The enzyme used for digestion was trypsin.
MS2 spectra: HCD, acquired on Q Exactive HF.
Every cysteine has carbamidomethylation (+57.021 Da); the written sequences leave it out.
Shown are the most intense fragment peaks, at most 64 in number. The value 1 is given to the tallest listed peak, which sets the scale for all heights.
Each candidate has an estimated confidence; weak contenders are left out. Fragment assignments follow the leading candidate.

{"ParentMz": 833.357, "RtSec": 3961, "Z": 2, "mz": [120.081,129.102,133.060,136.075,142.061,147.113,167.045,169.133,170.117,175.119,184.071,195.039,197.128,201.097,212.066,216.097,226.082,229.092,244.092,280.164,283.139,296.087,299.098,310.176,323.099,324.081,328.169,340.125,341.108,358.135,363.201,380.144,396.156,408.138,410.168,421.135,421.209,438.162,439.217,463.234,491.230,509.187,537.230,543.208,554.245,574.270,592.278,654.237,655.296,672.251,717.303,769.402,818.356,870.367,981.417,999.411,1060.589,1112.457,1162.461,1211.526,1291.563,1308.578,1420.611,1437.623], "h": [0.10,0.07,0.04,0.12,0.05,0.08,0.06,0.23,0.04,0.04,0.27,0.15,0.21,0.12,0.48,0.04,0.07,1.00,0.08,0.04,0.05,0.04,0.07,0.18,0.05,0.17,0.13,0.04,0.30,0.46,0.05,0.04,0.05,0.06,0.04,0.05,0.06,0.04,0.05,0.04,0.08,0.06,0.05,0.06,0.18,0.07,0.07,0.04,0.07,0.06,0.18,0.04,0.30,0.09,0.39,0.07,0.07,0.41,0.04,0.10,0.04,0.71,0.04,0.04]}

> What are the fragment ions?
{"y1-H2O": 129.10, "imm Y": 136.08, "y1": 147.11, "int(PV-CO)": 169.13, "int(PV)": 197.13, "a2": 201.10, "b2-NH3": 212.07, "int(NE-CO)": 216.10, "int(NE-H2O)": 226.08, "b2": 229.09, "int(NE)": 244.09, "y2": 310.18, "int(PVM)": 328.17, "b3-H2O": 340.13, "b3-NH3": 341.11, "b3": 358.14, "int(TYD)": 380.14, "int(MYT)": 396.16, "int(YDE)": 408.14, "y3-H2O": 421.21, "b4-NH3": 438.16, "y3": 439.22, "int(PVMY)": 491.23, "int(TYDE)": 509.19, "b5-NH3": 537.23, "int(YTYD)": 543.21, "y4": 554.25, "int(PVMYT)": 592.28, "y5": 717.30, "y6": 818.36, "y7": 981.42, "y9": 1211.53, "y10-NH3": 1291.56, "y10": 1308.58, "y11": 1437.62}

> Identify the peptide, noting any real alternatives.
NNEPVMYTYDEYK
Chance of being right: 0.99

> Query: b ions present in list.
b2 and b3.

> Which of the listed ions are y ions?
y1, y2, y3, y4, y5, y6, y7, y9, y10 and y11.

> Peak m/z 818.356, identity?
Peak at m/z 818.356, assigned y6: the last 6 residues (TYDEYK), charge 1+.

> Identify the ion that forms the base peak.
The ion b2 accounts for m/z 229.092: the first 2 residues (NN), charge 1+.